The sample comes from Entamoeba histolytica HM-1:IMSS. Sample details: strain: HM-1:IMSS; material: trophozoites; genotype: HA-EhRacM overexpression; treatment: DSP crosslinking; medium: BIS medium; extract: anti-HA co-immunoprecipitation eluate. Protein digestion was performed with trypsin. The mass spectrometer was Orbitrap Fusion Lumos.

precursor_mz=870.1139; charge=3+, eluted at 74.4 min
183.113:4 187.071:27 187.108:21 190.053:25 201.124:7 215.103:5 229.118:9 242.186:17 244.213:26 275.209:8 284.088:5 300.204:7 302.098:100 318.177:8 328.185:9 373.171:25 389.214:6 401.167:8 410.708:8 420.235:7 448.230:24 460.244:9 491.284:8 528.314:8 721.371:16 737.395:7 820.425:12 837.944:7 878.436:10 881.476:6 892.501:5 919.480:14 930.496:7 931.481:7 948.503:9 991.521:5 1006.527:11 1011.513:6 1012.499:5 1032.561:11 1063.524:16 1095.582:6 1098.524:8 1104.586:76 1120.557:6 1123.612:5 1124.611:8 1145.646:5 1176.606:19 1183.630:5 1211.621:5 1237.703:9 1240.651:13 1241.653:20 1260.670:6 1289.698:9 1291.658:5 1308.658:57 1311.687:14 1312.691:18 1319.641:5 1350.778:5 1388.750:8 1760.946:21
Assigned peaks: 275.209 = y2 +KK, 491.284 = y4 +SE, 721.371 = y6 +TE, 948.503 = y8 +QV, 1063.524 = y9 +D, 1176.606 = y10 +I, 1289.698 = y11 +I, 1388.750 = y12 +V, 1760.946 = y15 +PFQ, 1006.527 = y18++ +GGH, 1104.586 = y20++ +PV, 187.071 = b2 +GE, 302.098 = b3 +D, 401.167 = b4 +V, 1319.641 = b13, 930.496 = y8-H2O, 931.481 = y8-NH3, 1095.582 = y20-H2O++, 284.088 = b3-H2O, 373.171 = a4, 183.113 = int(VT-H2O), 187.108 = int(DV-CO), 201.124 = int(VT), 215.103 = int(DV), 229.118 = int(ID), 448.230 = int(PVGGH)
Top hit: GEDVPVGGHPFQVIIDQVTESEKK (0.99)
Mods: none
Elemental formula: C115H182N30O39
Precursor error: +0.7 ppm
Share of listed intensity explained: 53%
Bond coverage: 13 of 23
Stretches of unproven order: G1-E2, P5-V6, G7-H9, P10-Q12, Q17-V18, T19-E20, S21-E22